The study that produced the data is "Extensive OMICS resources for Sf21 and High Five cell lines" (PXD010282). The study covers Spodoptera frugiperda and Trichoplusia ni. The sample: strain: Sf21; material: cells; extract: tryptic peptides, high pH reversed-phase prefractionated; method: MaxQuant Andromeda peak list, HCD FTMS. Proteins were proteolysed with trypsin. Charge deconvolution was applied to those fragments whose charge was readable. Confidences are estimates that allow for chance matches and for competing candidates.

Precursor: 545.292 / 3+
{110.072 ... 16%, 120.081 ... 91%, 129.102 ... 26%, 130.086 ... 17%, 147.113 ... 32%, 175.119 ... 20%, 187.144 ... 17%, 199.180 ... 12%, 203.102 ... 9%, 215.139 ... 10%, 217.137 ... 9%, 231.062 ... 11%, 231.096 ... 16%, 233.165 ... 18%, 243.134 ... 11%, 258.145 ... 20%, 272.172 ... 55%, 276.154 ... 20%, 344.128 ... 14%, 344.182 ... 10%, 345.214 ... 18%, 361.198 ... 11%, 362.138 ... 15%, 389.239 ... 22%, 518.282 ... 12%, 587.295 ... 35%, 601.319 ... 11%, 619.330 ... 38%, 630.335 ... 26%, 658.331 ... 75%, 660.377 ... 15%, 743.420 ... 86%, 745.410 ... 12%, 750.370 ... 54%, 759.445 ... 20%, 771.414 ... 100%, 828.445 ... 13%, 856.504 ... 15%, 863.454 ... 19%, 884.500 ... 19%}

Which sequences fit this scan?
{"FGRPEALIMTELEK": "99%"}

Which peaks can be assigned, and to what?
120.081 imm(F); 129.102 y1-H2O; 130.086 y1-NH3; 147.113 y1; 203.102 int(TE-CO); 215.139 int(EL-CO); 231.096 int(TE); 243.134 int(EL); 258.145 y2-H2O; 276.154 y2; 344.128 int(MTE-H2O); 344.182 int(TEL); 361.198 b3; 362.138 int(MTE); 389.239 y3; 518.282 y4; 587.295 b5; 601.319 y5-H2O; 619.330 y5; 630.335 a6; 658.331 b6; 743.420 a7; 750.370 y6; 771.414 b7; 856.504 a8; 863.454 y7; 884.500 b8